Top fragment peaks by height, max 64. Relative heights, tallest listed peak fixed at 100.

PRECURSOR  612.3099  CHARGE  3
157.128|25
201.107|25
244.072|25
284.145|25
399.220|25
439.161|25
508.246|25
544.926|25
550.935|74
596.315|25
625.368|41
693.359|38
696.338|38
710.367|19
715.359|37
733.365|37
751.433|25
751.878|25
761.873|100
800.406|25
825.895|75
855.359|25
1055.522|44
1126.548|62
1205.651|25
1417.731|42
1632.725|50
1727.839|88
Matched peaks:
y5 625.368
y10 1126.548
y13²⁺ +PEL 733.365
y14²⁺ +G 761.873
y15²⁺ +Q 825.895
y15³⁺ 550.935
b6 596.315
ID: LAQGPELAEDDADLLHK (fairly high, 90%)
Modifications: none; Molecular formula: C79H127N21O29; Explained intensity: 38%; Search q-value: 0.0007; Protein: Actin-binding protein WASF1 (Wasf1, Q8R5H6); Location: 207-223; Neutral mass: 1833.908 Da; Residues the ladder does not order: L1-A2, P5-E6, A8-A12, D13-K17

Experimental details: This sample is of Mus musculus origin. Sample details: time: adult. Protease for the digest: trypsin. Instrument of acquisition: TripleTOF 5600.